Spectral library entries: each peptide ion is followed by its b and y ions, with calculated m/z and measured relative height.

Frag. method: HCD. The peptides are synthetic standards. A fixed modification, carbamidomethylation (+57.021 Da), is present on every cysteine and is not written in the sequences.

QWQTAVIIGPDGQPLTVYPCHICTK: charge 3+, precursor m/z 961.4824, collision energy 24
147.113 3 y1
315.145 14 b2
408.191 6 y3
443.204 5 b3
458.212 4 y7^2
539.744 8 y8^2
615.289 8 b5
658.334 4 y5
696.344 11 y11^2
714.357 17 b6
744.871 22 y12^2
827.441 11 b7
837.411 8 y14^2
915.418 30 y7
940.525 9 b8
943.450 38 y16^2
971.961 100 y17^2
997.547 5 b9
1028.503 50 y18^2
1078.481 29 y8
1085.045 47 y19^2
1134.579 31 y20^2
1170.098 13 y21^2
1177.549 11 y9
1220.622 18 y22^2
1278.597 9 y10
1284.651 14 y23^2
1377.691 6 y24^2
1391.681 4 y11
1394.706 5 b13
1488.734 31 y12
1942.915 3 y17

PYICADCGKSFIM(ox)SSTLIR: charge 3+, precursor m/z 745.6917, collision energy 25
175.119 3 y1
261.123 48 b2
374.207 16 b3
576.744 3 b10^2
589.367 3 y5
650.278 3 b11^2
676.399 12 y6
678.371 7 y12^2
720.302 3 b6
758.387 20 y13^2
780.338 3 b13^2
815.900 18 y14^2
823.434 15 y7
851.419 29 y15^2
931.434 100 y16^2
936.518 8 y8
987.976 87 y17^2
1069.508 23 y18^2
1083.587 3 y9
1170.619 11 y10

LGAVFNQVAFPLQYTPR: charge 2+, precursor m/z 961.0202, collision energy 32
171.113 15 b2
175.119 3 y1
242.150 44 b3
272.172 17 y2
341.218 12 b4
373.219 12 y3
488.287 5 b5
536.283 11 y4
602.330 8 b6
660.359 1 y11^2
664.341 9 y5
717.380 1 y12^2
730.388 8 b7
777.425 3 y6
829.457 4 b8
874.478 88 y7
900.494 3 b9
1021.547 50 y8
1047.562 2 b10
1092.584 100 y9
1191.652 47 y10
1319.711 19 y11
1433.754 25 y12
1580.822 18 y13

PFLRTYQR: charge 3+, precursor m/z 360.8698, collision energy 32
175.119 64 y1
245.128 4 b2
303.178 6 y2
362.198 7 y5^2
418.741 34 y6^2
492.275 100 y7^2
567.289 17 y4

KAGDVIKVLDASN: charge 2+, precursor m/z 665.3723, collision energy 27
133.061 29 y1
200.139 45 b2
220.093 39 y2
257.161 8 b3
291.130 25 y3
372.188 58 b4
406.157 20 y4
406.255 7 b8^2
462.797 12 b9^2
471.256 41 b5
519.241 36 y5
520.311 73 b10^2
555.830 72 b11^2
584.340 100 b6
599.346 80 b12^2
618.309 16 y6
712.435 34 b7
746.404 34 y7
811.504 52 b8
859.488 30 y8
924.588 54 b9
958.557 19 y9
1039.615 27 b10
1110.652 22 b11
1130.605 38 y11
1197.684 5 b12
1201.642 38 y12

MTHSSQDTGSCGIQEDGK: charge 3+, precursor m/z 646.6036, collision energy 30
147.113 5 y1
204.134 34 y2
233.095 4 b2
288.635 2 y5^2
319.161 22 y3
345.177 2 y6^2
370.154 13 b3
394.156 11 b7^2
444.679 12 b8^2
448.204 31 y4
453.703 24 y8^2
457.186 9 b4
473.190 9 b9^2
497.219 4 y9^2
516.706 14 b10^2
525.730 4 y10^2
544.218 8 b5
576.253 60 y11^2
576.262 60 y5
625.232 5 b12^2
672.277 13 b6
689.346 20 y6
746.368 100 y7
787.304 31 b7
888.352 12 b8
906.399 49 y8
945.373 16 b9
993.431 20 y9
1032.405 19 b10
1050.452 27 y10
1151.500 1 y11
1192.436 2 b11
1249.457 9 b12